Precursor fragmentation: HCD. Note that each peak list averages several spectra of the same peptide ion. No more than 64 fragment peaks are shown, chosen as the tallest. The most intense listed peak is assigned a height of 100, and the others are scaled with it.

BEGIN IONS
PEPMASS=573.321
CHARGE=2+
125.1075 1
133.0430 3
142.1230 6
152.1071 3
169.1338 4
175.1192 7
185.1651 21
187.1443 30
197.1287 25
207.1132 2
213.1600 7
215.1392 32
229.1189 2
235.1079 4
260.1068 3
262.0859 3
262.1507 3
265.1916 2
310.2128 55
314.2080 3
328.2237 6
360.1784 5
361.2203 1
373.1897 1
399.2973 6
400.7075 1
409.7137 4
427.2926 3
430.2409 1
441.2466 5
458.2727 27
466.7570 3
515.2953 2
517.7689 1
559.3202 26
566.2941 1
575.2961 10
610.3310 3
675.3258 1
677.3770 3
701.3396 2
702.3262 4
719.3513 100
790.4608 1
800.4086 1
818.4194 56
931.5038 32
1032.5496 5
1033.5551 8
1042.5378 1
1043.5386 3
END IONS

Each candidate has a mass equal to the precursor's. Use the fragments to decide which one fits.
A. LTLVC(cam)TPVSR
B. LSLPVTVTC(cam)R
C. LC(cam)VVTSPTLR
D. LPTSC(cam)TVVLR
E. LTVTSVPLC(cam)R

A = LTLVC(cam)TPVSR. Ion matches (b and y): 14 for A, 3 for B, 3 for C, 2 for D and 5 for E.

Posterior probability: 99%
Annotated peaks: y1 (175.1192), y2 (262.1507), y3 (361.2203), y4 (458.2727), y5 (559.3202), y6 (719.3513), y6(2+) (360.1784), y7 (818.4194), y7(2+) (409.7137), y8 (931.5038), y9 (1032.5496), b2 (215.1392), b3 (328.2237), b4 (427.2926), y4-17 (441.2466), y6-18 (701.3396), y6-17 (702.3262), y7-18 (800.4086), y7-18(2+) (400.7075), b2-18 (197.1287), b3-18 (310.2128), a2 (187.1443), a4 (399.2973), int. LV-28 (185.1651), int. LV (213.1600), int. VC(cam) (260.1068), int. C(cam)T (262.0859), int. TLV (314.2080), int. LVC(cam) (373.1897), Imm-C(cam) (133.0430)